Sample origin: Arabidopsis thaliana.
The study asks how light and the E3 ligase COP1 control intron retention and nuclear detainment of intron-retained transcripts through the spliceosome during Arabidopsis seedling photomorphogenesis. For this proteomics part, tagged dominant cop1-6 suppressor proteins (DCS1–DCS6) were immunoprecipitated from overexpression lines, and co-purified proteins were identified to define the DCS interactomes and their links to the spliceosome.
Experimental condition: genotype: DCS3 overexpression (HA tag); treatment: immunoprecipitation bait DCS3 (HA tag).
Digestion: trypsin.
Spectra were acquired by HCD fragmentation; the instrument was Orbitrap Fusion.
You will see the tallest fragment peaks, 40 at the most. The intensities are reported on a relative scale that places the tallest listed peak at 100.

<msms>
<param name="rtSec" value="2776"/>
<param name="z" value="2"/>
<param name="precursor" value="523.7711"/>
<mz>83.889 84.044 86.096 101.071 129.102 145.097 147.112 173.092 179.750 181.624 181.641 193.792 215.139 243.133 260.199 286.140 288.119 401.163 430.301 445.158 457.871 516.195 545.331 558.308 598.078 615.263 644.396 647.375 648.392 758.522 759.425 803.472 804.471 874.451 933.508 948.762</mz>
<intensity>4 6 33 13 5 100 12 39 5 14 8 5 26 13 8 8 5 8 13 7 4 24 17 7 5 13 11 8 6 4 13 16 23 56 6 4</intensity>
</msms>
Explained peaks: 86.10 [Imm-L/I], 129.10 [y1-18], 145.10 [a2], 147.11 [y1], 173.09 [b2], 260.20 [y2], 286.14 [int. VDA], 288.12 [b3], 401.16 [int. ADDV], 430.30 [y4], 445.16 [int. DDVD], 545.33 [y5], 644.40 [y6], 759.43 [y7], 874.45 [y8]
First choice: TADDVDAVLK
Confidence: very strong, 99%
Alternatives: n/a
Modifications: none
Molecular formula: C44H75N11O18
Theoretical neutral mass: 1045.5292 Da
Mass error: -1.4 ppm
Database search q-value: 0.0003
Measured neutral mass: 1045.528 Da